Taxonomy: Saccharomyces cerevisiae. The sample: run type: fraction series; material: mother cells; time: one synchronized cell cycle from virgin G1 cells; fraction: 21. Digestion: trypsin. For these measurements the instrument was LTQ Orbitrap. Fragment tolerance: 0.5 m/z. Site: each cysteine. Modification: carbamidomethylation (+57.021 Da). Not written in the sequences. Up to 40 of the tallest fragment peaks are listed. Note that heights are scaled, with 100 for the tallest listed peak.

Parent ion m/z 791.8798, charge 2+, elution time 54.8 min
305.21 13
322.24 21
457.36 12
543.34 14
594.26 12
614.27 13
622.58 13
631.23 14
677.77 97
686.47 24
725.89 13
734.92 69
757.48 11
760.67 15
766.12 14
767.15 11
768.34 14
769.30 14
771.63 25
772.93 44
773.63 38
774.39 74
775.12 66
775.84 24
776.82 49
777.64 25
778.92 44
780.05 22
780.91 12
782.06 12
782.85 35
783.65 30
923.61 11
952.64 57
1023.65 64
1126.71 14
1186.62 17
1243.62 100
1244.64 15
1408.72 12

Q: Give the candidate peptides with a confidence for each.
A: NPQGYACPTHYLR[Label:13C(6)] [99%]

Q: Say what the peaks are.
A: 457.36 y(3), 594.26 y(4), 952.64 y(7), 1023.65 y(8), 1186.62 y(9), 1243.62 y(10), 622.58 y(10)++, 686.47 y(11)++, 734.92 y(12)++, 631.23 b(6), 1126.71 b(10), 725.89 y(12)-H2O++, 322.24 b(3)-H2O, 543.34 b(5)-NH3, 614.27 b(6)-NH3, 782.85 prec-H2O++, 1244.64 y(10) isotope

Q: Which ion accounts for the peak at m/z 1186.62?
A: m/z 1186.62 = y(9); the last 9 residues (YACPTHYLR), charge 1+.

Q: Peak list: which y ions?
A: y3, y4, y7, y8, y9, y10, y11 and y12.

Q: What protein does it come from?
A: Peptide methionine sulfoxide reductase (MXR1, P40029), residues 170 to 182.